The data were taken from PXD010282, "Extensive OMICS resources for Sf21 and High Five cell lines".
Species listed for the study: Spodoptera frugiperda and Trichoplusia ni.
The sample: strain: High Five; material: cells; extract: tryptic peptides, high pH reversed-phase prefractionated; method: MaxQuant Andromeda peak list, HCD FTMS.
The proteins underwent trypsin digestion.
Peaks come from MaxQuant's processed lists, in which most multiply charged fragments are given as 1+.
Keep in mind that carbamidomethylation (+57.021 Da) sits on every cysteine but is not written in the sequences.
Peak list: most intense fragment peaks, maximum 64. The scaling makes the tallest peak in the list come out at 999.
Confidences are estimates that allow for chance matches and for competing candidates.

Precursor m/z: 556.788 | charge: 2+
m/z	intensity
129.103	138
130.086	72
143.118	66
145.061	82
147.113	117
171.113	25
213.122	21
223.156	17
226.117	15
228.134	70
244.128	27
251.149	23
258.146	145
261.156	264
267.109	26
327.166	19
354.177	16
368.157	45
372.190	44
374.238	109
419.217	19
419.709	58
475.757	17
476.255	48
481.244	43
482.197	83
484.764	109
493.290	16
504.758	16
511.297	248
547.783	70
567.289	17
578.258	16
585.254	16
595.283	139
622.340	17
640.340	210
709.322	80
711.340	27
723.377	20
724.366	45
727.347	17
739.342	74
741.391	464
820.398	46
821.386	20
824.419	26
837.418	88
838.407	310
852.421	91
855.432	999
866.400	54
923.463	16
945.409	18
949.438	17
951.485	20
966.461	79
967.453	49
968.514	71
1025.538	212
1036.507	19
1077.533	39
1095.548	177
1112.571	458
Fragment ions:
mz,ion
147.113,y1 +K
261.156,y2 +N
374.238,y3 +L
511.297,y4 +H
640.340,y5 +E
741.391,y6 +T
855.432,y7 +N
968.514,y8 +L
484.764,y8++
1025.538,y9 +G
145.061,b2 +SG
258.146,b3 +L
372.190,b4 +N
739.342,b7 +TEH
852.421,b8 +L
966.461,b9 +N
129.103,y1-H2O
130.086,y1-NH3
244.128,y2-NH3
493.290,y4-H2O
622.340,y5-H2O
723.377,y6-H2O
724.366,y6-NH3
837.418,y7-H2O
838.407,y7-NH3
419.217,y7-H2O++
419.709,y7-NH3++
951.485,y8-NH3
475.757,y8-H2O++
476.255,y8-NH3++
504.758,y9-NH3++
354.177,b4-H2O
585.254,b6-NH3
949.438,b9-NH3
711.340,a7
547.783,parent-H2O++
1112.571,parent
143.118,int. GL-CO
171.113,int. GL
223.156,int. HL-CO
228.134,int. LN
251.149,int. HL
267.109,int. EH
368.157,int. TEH
481.244,int. TEHL
482.197,int. NTEH
Rank 1: SGLNTEHLNK (confidence 0.99)
Mods: none
Protein match: Leucine-rich PPR motif-containing protein, mitochondrial (LOC113497831, A0A7E5VYJ3)
Position in protein: 1278-1287
Protein's organism: Trichoplusia ni
Measured neutral mass: 1111.561 Da
Stretches of unproven order: none